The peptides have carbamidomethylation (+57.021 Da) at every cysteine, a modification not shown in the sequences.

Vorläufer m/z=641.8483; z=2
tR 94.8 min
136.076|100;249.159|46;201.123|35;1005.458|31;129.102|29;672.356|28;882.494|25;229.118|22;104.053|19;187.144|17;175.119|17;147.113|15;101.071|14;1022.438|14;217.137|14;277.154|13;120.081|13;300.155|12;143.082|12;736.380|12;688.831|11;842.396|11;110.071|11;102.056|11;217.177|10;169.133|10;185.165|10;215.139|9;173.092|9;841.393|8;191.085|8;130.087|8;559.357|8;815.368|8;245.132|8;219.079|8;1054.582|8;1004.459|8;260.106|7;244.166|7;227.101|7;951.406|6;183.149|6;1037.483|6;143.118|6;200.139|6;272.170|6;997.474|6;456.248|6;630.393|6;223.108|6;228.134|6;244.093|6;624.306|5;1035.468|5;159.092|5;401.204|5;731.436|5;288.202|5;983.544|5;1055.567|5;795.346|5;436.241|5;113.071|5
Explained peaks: 147.113: y1+; 672.356: y6+; 882.494: y8+; 983.544: y9+; 1054.582: y10+; 229.118: b2+; 300.155: b3+; 401.204: b4+; 129.102: y1-H2O+; 130.087: y1-NH3+; 201.123: a2+; 102.056: imm. E
Call: DIATPIPAEEVK
Assignment confidence: 0.90
Modifications: none
Chemical formula: C57H95N13O20
Intensity explained: 25%
Backbone bonds with an ion: 5 of 11
Source protein: Calcium-dependent secretion activator 2 (CADPS2, Q86UW7)
Organism: Homo sapiens
Stretches of unproven order: D1-I2, P5-I6, P7-V11

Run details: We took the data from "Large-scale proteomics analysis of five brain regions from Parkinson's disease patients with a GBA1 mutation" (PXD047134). The sample was taken from Homo sapiens. Sample conditions: material: brain tissue; clinical group: idiopathic Parkinson's disease. Proteins were subjected to digestion with trypsin. Spectra from Q Exactive HF, fragmentation method HCD.